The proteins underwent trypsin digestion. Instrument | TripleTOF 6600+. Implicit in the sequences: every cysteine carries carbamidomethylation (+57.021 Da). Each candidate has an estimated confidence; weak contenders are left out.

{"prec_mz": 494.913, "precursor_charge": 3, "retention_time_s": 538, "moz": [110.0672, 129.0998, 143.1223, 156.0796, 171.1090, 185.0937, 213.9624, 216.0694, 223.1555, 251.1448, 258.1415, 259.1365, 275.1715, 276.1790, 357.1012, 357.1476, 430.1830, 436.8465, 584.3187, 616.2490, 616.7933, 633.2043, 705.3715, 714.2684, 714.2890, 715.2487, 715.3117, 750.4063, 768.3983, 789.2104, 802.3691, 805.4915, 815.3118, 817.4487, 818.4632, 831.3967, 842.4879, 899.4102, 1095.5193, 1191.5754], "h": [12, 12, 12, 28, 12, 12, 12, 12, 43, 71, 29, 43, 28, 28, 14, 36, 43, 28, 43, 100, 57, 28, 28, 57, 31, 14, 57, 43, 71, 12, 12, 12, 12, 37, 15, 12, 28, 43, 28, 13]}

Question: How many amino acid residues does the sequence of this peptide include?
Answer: 13 residues.

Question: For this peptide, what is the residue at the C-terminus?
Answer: Histidine, i.e. H.

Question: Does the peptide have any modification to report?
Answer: The answer is no.

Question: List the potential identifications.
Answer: HIIGYPSVGEHHH 99%

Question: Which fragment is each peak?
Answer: y5 616.2490 | b7 768.3983 | y11^2+ 616.7933 | a2 223.1555 | b5 584.3187 | b7-18 750.4063 | y8 899.4102 | y1 156.0796 | y7 802.3691

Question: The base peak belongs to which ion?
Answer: The ion at m/z 616.2490 is y5, corresponding to the last 5 residues (GEHHH), charge 1+.

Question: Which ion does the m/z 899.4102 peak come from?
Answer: m/z 899.4102 is due to y8, that is, the last 8 residues (PSVGEHHH), charge 1+.